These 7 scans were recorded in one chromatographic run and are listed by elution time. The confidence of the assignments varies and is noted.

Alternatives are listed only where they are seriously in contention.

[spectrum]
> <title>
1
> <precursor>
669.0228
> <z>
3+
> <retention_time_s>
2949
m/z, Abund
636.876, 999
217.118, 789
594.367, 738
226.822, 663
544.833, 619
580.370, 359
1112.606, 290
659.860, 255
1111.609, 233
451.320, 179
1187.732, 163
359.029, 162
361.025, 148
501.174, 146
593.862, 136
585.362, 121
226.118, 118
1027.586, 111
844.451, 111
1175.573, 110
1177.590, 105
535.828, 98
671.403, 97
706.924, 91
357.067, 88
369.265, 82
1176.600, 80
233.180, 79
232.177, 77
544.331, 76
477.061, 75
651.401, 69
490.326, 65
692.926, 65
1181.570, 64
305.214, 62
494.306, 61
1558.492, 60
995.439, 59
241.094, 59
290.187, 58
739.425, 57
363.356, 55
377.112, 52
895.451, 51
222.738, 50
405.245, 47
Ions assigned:
- y2 +PT, 217.118
- b1^2+ +[TMTpro]-K[TMTpro], 369.265
- b3^2+ +SY, 494.306
- b4^2+ +T, 544.833
- b5 +V, 1187.732
- b5^2+, 594.367
- b7^2+ +PQ, 706.924
- b9^2+ +C[Carbamidomethyl]D, 844.451
- b4-18^2+, 535.828
- b5-18^2+, 585.362
- internal C[Carbamidomethyl]DT, 377.112
- internal PQC[Carbamidomethyl]D, 501.174
- intact tag, 305.214
Likeliest peptide: [TMTpro]-K[TMTpro]SYTVPQC[Carbamidomethyl]DTPT
Certainty: 0.99

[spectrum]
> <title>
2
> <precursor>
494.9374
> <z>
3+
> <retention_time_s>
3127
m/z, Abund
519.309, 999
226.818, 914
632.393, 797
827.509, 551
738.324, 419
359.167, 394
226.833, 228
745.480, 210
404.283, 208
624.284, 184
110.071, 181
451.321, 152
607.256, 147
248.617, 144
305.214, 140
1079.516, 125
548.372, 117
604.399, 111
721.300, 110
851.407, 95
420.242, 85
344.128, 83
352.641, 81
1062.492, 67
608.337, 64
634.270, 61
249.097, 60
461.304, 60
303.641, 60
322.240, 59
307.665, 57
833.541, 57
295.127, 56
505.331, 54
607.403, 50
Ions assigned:
- y3 +SN[Ammonia-loss]R, 359.167
- y4^2+ +H, 248.617
- y5 +Q, 624.284
- y6 +N, 738.324
- y7 +L, 851.407
- y9 +DL, 1079.516
- b1 +[TMTpro]-V, 404.283
- b2 +D, 519.309
- b3 +L, 632.393
- b4 +L, 745.480
- y5-17, 607.256
- y5-18^2+, 303.641
- y6-17, 721.300
- y9-17, 1062.492
- a3, 604.399
- imm H, 110.071
- intact tag, 305.214
Likeliest peptide: [TMTpro]-VDLLNQHSN[Ammonia-loss]R
Certainty: 0.70
Competing matches: other [0.30]

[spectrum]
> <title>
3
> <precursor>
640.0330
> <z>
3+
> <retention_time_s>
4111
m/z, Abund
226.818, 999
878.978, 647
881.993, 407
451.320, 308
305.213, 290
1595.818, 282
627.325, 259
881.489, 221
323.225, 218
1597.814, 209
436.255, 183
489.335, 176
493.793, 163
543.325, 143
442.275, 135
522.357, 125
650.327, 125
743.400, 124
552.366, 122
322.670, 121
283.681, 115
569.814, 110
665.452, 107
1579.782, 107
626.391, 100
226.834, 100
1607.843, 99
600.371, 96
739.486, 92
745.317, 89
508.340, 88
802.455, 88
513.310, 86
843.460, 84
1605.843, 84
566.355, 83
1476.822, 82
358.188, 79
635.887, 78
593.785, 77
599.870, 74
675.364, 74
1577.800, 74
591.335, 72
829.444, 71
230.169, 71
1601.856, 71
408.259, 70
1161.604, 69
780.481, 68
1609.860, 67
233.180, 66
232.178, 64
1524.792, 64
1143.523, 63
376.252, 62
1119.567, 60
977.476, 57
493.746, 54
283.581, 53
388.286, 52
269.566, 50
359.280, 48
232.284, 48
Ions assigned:
- y1 +K[TMTpro], 451.320
- y2 +T, 552.366
- y3 +L, 665.452
- y4 +D, 780.481
- y10, 1476.822
- b1 +[TMTpro]-H, 442.275
- b2 +A, 513.310
- b3 +L, 626.391
- b4 +I, 739.486
- b7^2+ +VYD[Cation:Na], 569.814
- b8^2+ +D, 627.325
- y7-18, 1161.604
- intact tag, 305.213
Likeliest peptide: [TMTpro]-HALIVYDDLTK[TMTpro] plus a sodium ion in place of a proton (+21.982 Da), site not determined
Certainty: 0.90

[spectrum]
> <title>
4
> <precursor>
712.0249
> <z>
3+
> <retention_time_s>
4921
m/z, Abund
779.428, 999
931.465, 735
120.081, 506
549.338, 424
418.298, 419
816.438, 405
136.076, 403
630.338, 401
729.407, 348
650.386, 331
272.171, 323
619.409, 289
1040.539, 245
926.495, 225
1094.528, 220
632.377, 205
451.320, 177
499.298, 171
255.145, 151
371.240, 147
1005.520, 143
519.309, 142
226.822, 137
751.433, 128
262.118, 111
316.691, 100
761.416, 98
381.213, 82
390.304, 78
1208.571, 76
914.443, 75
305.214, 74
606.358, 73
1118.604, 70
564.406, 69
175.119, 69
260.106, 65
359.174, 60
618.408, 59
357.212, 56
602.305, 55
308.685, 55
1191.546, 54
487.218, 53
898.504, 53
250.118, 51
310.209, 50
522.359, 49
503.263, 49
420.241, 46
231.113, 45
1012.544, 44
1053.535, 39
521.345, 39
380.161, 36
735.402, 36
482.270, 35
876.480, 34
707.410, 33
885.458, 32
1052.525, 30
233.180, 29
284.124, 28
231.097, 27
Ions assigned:
- y1 +R, 175.119
- y2 +P, 272.171
- y3 +V, 371.240
- y4 +Q, 499.298
- y5 +M, 630.338
- y6 +V, 729.407
- y7 +S, 816.438
- y8 +N[Deamidated], 931.465
- y9 +Y, 1094.528
- y10 +N, 1208.571
- b1 +[TMTpro]-L, 418.298
- b2 +M, 549.338
- b3 +T, 650.386
- b4 +E, 779.428
- b5 +F, 926.495
- b6 +N, 1040.539
- y2-17, 255.145
- y4-17, 482.270
- y8-17, 914.443
- y10-17, 1191.546
- b3-18, 632.377
- b4-18, 761.416
- a1, 390.304
- a2, 521.345
- a4, 751.433
- a5, 898.504
- a6, 1012.544
- internal TE, 231.097
- internal MQ, 260.106
- internal FN, 262.118
- internal VMQ, 359.174
- imm F, 120.081
- imm Y, 136.076
- intact tag, 305.214
Likeliest peptide: [TMTpro]-LMTEFNYN[Deamidated]SVMQVPR
Certainty: 0.99

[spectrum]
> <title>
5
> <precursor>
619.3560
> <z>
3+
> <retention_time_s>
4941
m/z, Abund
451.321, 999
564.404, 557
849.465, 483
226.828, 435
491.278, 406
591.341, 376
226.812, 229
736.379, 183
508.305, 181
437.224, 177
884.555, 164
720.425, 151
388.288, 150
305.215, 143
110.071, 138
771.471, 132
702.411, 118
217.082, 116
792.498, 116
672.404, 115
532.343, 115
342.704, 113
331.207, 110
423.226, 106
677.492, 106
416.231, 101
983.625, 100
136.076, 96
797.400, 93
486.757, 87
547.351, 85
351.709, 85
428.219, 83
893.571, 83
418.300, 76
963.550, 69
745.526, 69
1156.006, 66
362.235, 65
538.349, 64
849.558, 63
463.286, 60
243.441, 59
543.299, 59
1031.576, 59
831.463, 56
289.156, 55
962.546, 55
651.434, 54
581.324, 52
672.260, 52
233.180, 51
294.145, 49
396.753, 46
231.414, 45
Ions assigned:
- y3 +GVR, 331.207
- y6 +LID, 672.404
- y7 +V, 771.471
- y8 +L, 884.555
- y9 +V, 983.625
- b1 +[TMTpro]-G, 362.235
- b2 +T, 463.286
- b5 +N[Deamidated]AS, 736.379
- b6^2+ +H, 437.224
- b7^2+ +V, 486.757
- b8^2+ +L, 543.299
- imm H, 110.071
- intact tag, 305.215
Likeliest peptide: [TMTpro]-GTN[Deamidated]ASHVLVLIDGVR
Certainty: 0.95

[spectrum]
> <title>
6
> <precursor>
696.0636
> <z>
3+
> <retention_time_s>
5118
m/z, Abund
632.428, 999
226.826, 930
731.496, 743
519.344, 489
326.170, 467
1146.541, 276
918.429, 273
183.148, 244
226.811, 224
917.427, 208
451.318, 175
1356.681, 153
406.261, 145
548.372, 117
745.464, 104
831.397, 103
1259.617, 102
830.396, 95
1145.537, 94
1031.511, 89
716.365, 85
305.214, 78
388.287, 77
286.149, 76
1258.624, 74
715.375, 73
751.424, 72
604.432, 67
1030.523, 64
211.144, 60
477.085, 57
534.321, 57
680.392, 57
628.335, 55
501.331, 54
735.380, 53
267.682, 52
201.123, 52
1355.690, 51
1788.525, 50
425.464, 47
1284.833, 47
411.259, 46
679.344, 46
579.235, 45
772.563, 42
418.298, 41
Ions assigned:
- y5, 628.335
- y6 +S, 715.375
- y7 +D, 830.396
- y8 +S, 917.427
- y9 +I, 1030.523
- y10 +D, 1145.537
- y11 +I, 1258.624
- b1 +[TMTpro]-T, 406.261
- b2 +I, 519.344
- b3 +L, 632.428
- b4 +V, 731.496
- y2-17, 286.149
- b2-18, 501.331
- a3, 604.432
- internal PI-28, 183.148
- internal IS, 201.123
- internal PI, 211.144
- internal PID, 326.170
- intact tag, 305.214
- y11 iso1, 1259.617
Likeliest peptide: [TMTpro]-TILVPIDISDSELT[Dehydrated]QR
Certainty: 0.45
Competing matches: [TMTpro]-TILVPIDISDSE[Dehydrated]LTQR [0.25]; [TMTpro]-TILVPIDISDS[Dehydrated]ELTQR [0.10]; other [0.20]
The fragments leave the site open.

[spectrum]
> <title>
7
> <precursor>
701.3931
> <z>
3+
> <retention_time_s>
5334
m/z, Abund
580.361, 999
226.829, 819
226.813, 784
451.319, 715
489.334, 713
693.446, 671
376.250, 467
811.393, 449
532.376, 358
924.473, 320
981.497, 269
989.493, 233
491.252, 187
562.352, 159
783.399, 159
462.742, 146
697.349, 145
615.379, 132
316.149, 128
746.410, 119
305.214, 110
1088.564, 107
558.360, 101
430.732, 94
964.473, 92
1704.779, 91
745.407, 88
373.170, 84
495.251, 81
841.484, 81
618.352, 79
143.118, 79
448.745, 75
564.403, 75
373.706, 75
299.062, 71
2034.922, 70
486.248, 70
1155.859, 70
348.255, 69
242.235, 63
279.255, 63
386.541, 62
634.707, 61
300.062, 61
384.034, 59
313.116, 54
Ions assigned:
- y1 +K[TMTpro], 451.319
- y2 +E, 580.361
- y3 +L, 693.446
- b1 +[TMTpro]-A, 376.250
- b2 +L, 489.334
- b4 +C[Trioxidation]G, 697.349
- b5 +N, 811.393
- b6 +L, 924.473
- b7 +G, 981.497
- y2-18, 562.352
- b7-17, 964.473
- a1, 348.255
- a5, 783.399
- internal ISD, 316.149
- internal GISD, 373.170
- intact tag, 305.214
Likeliest peptide: [TMTpro]-ALC[Trioxidation]GNLGISDLLEK[TMTpro]
Certainty: 0.90

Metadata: For digestion, trypsin was used. MS instrument: Orbitrap Fusion Lumos.